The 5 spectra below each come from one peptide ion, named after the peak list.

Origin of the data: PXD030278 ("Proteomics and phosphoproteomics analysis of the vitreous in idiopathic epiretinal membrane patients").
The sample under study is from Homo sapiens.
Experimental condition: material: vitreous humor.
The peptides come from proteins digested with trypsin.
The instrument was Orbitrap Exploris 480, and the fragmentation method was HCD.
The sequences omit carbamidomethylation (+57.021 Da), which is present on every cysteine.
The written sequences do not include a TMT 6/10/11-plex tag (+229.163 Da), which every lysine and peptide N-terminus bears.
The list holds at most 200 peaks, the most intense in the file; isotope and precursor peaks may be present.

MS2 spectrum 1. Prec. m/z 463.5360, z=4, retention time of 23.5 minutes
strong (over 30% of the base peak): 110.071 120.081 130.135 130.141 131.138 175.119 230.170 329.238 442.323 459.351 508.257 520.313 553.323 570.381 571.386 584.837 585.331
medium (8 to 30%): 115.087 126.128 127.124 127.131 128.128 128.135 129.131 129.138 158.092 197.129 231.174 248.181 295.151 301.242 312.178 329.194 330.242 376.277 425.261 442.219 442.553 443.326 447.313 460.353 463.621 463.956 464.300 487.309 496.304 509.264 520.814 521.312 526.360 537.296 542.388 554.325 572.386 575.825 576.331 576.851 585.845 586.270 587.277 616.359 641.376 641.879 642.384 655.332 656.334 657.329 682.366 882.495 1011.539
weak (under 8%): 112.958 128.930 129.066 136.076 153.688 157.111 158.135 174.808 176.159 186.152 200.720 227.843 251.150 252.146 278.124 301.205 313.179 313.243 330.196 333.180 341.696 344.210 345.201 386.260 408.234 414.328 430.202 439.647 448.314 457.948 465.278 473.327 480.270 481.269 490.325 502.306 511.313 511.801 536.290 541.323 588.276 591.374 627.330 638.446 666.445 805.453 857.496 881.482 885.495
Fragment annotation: {"175.119": "y1 +R", "312.178": "y2 +H", "425.261": "y3 +I", "496.304": "y4 +A", "553.323": "y5 +G", "682.366": "y6 +E", "520.313": "y7++ +K", "584.837": "y8++ +E", "641.376": "y9++ +I", "329.238": "b1 +V", "442.323": "b2 +L", "570.381": "b3 +Q", "158.092": "y1-NH3", "295.151": "y2-NH3", "408.234": "y3-NH3", "536.290": "y5-NH3", "511.313": "y7-H2O++", "511.801": "y7-NH3++", "575.825": "y8-H2O++", "666.445": "b4-NH3", "301.242": "a1", "414.328": "a2", "542.388": "a3", "129.066": "int GA", "251.150": "int IH", "487.309": "int EK", "110.071": "immonium H", "230.170": "tag ion", "126.128": "tag reporter", "127.124": "tag reporter", "127.131": "tag reporter", "128.128": "tag reporter", "128.135": "tag reporter", "129.131": "tag reporter", "129.138": "tag reporter", "130.135": "tag reporter", "130.141": "tag reporter", "131.138": "tag reporter", "231.174": "tag ion M+1", "313.179": "y2 M+1", "330.242": "b1 M+1", "443.326": "b2 M+1", "520.814": "y7++ M+1", "521.312": "y7++ M+2", "554.325": "y5 M+1", "571.386": "b3 M+1", "572.386": "b3 M+2", "576.331": "y8-H2O++ M+1", "641.879": "y9++ M+1", "642.384": "y9++ M+2"}
Proposed peptides:
  VLQIEKEGAIHR, 99%
Precursor error: +0.3 ppm
Neutral mass: 1850.115 Da

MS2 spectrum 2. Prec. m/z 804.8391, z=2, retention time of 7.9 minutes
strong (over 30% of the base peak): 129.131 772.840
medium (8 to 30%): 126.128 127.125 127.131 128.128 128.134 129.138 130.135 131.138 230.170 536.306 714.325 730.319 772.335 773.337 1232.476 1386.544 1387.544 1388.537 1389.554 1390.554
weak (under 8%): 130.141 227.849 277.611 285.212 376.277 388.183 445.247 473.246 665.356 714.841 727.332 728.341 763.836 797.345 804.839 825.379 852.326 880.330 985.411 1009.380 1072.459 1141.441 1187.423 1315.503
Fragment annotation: {"376.277": "y1 +K", "536.306": "y2 +C", "665.356": "y3 +E", "825.379": "y4 +C", "985.411": "y5 +C", "1072.459": "y6 +S", "1232.476": "y7 +C", "880.330": "b5-CH4SO", "1009.380": "b6-CH4SO", "772.840": "p-CH4SO++", "804.839": "p++", "230.170": "tag ion", "126.128": "tag reporter", "127.125": "tag reporter", "127.131": "tag reporter", "128.128": "tag reporter", "128.134": "tag reporter", "129.131": "tag reporter", "129.138": "tag reporter", "130.135": "tag reporter", "130.141": "tag reporter", "131.138": "tag reporter", "773.337": "p-CH4SO++ M+1"}
Proposed peptides:
  M(ox)CSCCECK, 90%
Precursor error: -0.2 ppm
Neutral mass: 1607.664 Da

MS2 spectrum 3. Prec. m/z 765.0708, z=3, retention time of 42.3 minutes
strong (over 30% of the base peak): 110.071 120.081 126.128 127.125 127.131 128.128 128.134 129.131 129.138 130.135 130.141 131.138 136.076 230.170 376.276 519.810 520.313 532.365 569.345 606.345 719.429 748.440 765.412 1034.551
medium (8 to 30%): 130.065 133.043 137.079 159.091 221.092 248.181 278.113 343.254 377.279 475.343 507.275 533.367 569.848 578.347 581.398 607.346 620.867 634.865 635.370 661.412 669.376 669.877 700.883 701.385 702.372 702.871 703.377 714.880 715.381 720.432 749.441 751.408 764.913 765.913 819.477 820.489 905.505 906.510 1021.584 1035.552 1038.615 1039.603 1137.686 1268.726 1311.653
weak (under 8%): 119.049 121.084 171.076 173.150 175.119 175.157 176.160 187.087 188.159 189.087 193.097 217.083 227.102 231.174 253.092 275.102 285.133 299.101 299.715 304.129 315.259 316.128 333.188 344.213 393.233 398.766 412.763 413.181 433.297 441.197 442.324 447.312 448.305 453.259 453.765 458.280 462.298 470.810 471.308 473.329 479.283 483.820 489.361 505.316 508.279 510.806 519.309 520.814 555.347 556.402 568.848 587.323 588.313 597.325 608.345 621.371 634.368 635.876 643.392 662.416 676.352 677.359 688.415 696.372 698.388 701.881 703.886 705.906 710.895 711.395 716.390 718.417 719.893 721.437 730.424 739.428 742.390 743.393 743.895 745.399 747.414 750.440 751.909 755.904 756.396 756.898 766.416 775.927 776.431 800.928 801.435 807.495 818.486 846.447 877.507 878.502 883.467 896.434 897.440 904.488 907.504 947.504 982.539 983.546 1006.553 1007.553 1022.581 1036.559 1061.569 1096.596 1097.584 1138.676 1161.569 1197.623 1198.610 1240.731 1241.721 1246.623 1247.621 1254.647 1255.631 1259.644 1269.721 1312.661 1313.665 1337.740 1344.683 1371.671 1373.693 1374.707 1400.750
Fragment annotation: {"376.276": "y1 +K", "475.343": "y2 +V", "532.365": "y3 +G", "661.412": "y4 +E", "748.440": "y5 +S", "819.477": "y6 +A", "982.539": "y7 +Y", "1096.596": "y9 +GG", "1259.644": "y10 +Y", "344.213": "b1 +N", "507.275": "b2 +Y", "606.345": "b3 +V", "719.429": "b4 +L", "905.505": "b5 +W", "1034.551": "b6 +E", "1197.623": "b7 +Y", "1254.647": "b8 +G", "1311.653": "b9 +G", "643.392": "y4-H2O", "730.424": "y5-H2O", "1371.671": "y11-NH3", "479.283": "a2", "578.347": "a3", "1006.553": "a6", "189.087": "int SE-CO", "193.097": "int YG-CO", "217.083": "int SE", "221.092": "int YG", "278.113": "int YGG", "316.128": "int WE", "136.076": "immonium Y", "159.091": "immonium W", "230.170": "tag ion", "126.128": "tag reporter", "127.125": "tag reporter", "127.131": "tag reporter", "128.128": "tag reporter", "128.134": "tag reporter", "129.131": "tag reporter", "129.138": "tag reporter", "130.135": "tag reporter", "130.141": "tag reporter", "131.138": "tag reporter", "137.079": "immonium Y M+1", "231.174": "tag ion M+1", "377.279": "y1 M+1", "508.279": "b2 M+1", "533.367": "y3 M+1", "607.346": "b3 M+1", "608.345": "b3 M+2", "662.416": "y4 M+1", "720.432": "b4 M+1", "721.437": "b4 M+2", "749.441": "y5 M+1", "750.440": "y5 M+2", "906.510": "b5 M+1", "983.546": "y7 M+1", "1007.553": "a6 M+1", "1035.552": "b6 M+1", "1036.559": "b6 M+2", "1312.661": "b9 M+1", "1313.665": "b9 M+2"}
Proposed peptides:
  NYVLWEYGGYASEGVK, 99%
Precursor error: +3.2 ppm
Neutral mass: 2292.191 Da

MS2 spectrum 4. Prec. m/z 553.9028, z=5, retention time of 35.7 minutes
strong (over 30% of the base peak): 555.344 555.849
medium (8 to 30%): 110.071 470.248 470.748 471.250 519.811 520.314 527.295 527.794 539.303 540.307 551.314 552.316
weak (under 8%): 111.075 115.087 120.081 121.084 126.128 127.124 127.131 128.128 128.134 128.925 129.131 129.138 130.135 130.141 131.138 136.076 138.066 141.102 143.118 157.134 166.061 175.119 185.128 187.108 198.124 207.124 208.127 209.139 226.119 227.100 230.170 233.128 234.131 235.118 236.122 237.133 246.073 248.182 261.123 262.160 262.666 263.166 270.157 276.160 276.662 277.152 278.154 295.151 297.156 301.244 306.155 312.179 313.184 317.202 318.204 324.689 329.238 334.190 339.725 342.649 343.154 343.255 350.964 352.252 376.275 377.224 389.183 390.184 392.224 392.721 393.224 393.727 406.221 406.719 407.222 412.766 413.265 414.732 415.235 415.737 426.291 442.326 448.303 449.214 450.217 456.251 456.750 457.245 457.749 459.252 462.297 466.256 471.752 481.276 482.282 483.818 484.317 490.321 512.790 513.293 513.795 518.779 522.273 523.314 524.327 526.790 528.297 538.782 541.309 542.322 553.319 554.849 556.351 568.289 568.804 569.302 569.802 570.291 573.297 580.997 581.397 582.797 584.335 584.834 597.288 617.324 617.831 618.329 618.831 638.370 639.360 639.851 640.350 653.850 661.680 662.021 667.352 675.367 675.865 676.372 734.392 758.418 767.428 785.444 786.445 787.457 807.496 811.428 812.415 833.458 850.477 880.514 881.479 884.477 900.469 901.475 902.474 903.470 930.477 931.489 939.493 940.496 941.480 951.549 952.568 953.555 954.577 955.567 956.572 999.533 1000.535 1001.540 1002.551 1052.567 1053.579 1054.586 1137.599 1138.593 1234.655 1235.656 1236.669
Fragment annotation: {"175.119": "y1 +R", "312.179": "y2 +H", "539.303": "y5 +GGL", "270.157": "y5++", "638.370": "y6 +V", "785.444": "y7 +F", "900.469": "y8 +D", "999.533": "y9 +V", "568.804": "y10++ +H", "617.324": "y11++ +P", "471.250": "y21^5", "317.202": "b1 +S", "551.314": "b3 +PH", "276.160": "b3++", "324.689": "b4++ +P", "811.428": "b5 +Y", "406.221": "b5++", "939.493": "b6 +Q", "470.248": "b6++", "1052.567": "b7 +L", "526.790": "b7++", "295.151": "y2-NH3", "233.128": "y4-NH3++", "522.273": "y5-NH3", "758.418": "b12-NH3++", "523.314": "a3", "297.156": "int PQA", "306.155": "int APH", "334.190": "int PHV", "389.183": "int PYQ", "449.214": "int PHVD", "481.276": "int PQALA", "110.071": "immonium H", "120.081": "immonium F", "136.076": "immonium Y", "230.170": "tag ion", "126.128": "tag reporter", "127.124": "tag reporter", "127.131": "tag reporter", "128.128": "tag reporter", "128.134": "tag reporter", "129.131": "tag reporter", "129.138": "tag reporter", "130.135": "tag reporter", "130.141": "tag reporter", "131.138": "tag reporter", "111.075": "immonium H M+1", "121.084": "immonium F M+1", "276.662": "b3++ M+1", "313.184": "y2 M+1", "318.204": "b1 M+1", "390.184": "int PYQ M+1", "406.719": "b5++ M+1", "407.222": "b5++ M+2", "450.217": "int PHVD M+1", "527.295": "b7++ M+1", "527.794": "b7++ M+2", "528.297": "b7++ M+3", "540.307": "y5 M+1", "541.309": "y5 M+2", "552.316": "b3 M+1", "553.319": "b3 M+2", "569.302": "y10++ M+1", "569.802": "y10++ M+2", "940.496": "b6 M+1", "1000.535": "y9 M+1", "1001.540": "y9 M+2", "1002.551": "y9 M+3"}
Proposed peptides:
  SPHPYQLPQALAPHVDFVGGLHR, 99%
Precursor error: +0.4 ppm
Neutral mass: 2764.478 Da

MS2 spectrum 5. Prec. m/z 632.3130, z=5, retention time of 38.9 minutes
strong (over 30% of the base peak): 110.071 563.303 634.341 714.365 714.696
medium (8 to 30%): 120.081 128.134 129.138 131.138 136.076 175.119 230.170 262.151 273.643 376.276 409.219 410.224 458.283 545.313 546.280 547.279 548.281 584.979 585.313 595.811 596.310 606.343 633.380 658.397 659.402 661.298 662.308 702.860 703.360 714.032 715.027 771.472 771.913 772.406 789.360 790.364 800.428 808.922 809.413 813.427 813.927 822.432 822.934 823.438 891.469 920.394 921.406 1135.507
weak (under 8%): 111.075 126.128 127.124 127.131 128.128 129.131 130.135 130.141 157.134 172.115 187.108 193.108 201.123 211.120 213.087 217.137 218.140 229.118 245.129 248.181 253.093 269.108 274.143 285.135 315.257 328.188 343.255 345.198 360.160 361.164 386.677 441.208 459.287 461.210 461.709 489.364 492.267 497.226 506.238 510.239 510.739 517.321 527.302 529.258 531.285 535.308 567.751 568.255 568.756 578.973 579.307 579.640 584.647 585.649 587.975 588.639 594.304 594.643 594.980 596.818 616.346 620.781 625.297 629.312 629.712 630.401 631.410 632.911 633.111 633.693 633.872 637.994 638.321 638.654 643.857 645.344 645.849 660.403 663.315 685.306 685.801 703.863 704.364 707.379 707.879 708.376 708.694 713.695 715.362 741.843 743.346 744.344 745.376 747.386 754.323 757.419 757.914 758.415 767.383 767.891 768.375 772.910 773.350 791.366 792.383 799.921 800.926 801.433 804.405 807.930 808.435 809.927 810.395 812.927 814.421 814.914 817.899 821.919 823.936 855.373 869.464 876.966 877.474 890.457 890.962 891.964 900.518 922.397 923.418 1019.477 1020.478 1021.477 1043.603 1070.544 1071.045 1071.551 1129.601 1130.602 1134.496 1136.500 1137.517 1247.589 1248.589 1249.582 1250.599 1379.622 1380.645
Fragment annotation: {"175.119": "y1 +R", "262.151": "y2 +S", "409.219": "y3 +F", "546.280": "y4 +H", "273.643": "y4++", "661.298": "y5 +D", "789.360": "y6 +Q", "920.394": "y7 +M", "1019.477": "y8 +V", "510.239": "y8++", "1134.496": "y9 +D", "567.751": "y9++", "1247.589": "y10 +L", "343.255": "b1 +I", "458.283": "b2 +D", "545.313": "b3 +S", "658.397": "b4 +L", "771.472": "b5 +L", "900.518": "b6 +E", "1129.601": "b8 +ND", "707.379": "b10++ +RQ", "821.919": "b12++ +QT", "890.457": "b13++ +H", "713.695": "b16+++ +MLD", "245.129": "y2-NH3", "529.258": "y4-NH3", "386.677": "y6-NH3++", "527.302": "b3-H2O", "634.341": "b9-H2O++", "812.927": "b12-H2O++", "813.427": "b12-NH3++", "315.257": "a1", "517.321": "a3", "630.401": "a4", "201.123": "int SL", "229.118": "int LD", "253.093": "int DH", "269.108": "int HM", "285.135": "int HF", "328.188": "int LDV", "360.160": "int MLD", "110.071": "immonium H", "120.081": "immonium F", "230.170": "tag ion", "126.128": "tag reporter", "127.124": "tag reporter", "127.131": "tag reporter", "128.128": "tag reporter", "128.134": "tag reporter", "129.131": "tag reporter", "129.138": "tag reporter", "130.135": "tag reporter", "130.141": "tag reporter", "131.138": "tag reporter", "111.075": "immonium H M+1", "361.164": "int MLD M+1", "410.224": "y3 M+1", "459.287": "b2 M+1", "547.279": "y4 M+1", "548.281": "y4 M+2", "631.410": "a4 M+1", "659.402": "b4 M+1", "660.403": "b4 M+2", "813.927": "b12-NH3++ M+1", "814.421": "b12-NH3++ M+2", "890.962": "b13++ M+1", "891.469": "b13++ M+2", "891.964": "b13++ M+3", "1130.602": "b8 M+1", "1248.589": "y10 M+1", "1249.582": "y10 M+2"}
Proposed peptides:
  IDSLLENDRQQTHMLDVMQDHFSR, 99%
Precursor error: +0.1 ppm
Neutral mass: 3156.529 Da